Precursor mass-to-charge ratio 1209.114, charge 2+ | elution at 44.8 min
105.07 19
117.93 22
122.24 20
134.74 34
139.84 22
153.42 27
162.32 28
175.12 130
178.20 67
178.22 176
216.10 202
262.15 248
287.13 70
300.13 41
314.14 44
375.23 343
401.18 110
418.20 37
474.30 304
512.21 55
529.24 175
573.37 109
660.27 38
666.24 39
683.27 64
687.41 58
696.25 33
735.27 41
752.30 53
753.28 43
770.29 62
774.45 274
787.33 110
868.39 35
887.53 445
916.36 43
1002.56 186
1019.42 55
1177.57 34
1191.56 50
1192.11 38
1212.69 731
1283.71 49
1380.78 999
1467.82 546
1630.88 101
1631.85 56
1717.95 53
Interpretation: SQANQGNSYSPAPLDLSNVVLSR [90%]
Modified residues: none
Chemical formula: C102H165N31O37
Theoretical neutral mass: 2416.1983 Da
Explained intensity: 85%
Measured neutral mass: 2416.213 Da
Peptide ends: one end was not made by the enzyme
Annotated peaks:
ion	m/z
y(1) +R	175.12
y(2) +S	262.15
y(3) +L	375.23
y(4) +V	474.30
y(5) +V	573.37
y(6) +N	687.41
y(7) +S	774.45
y(8) +L	887.53
y(9) +D	1002.56
y(11) +PL	1212.69
y(12) +A	1283.71
y(13) +P	1380.78
y(14) +S	1467.82
y(15) +Y	1630.88
b(2) +SQ	216.10
b(3) +A	287.13
b(4) +N	401.18
b(5) +Q	529.24
b(8) +GNS	787.33
b(5)-NH3	512.21
b(7)-NH3	683.27
b(8)-NH3	770.29
b(10)-H2O	1019.42
internal-NQG	300.13
internal-QAN	314.14

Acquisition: Experimental condition: run type: standard; material: synthetic tryptic peptide pool. Run on Orbitrap Fusion ETD, fragmented with HCD. No biological sample was used; the peptides were synthesised.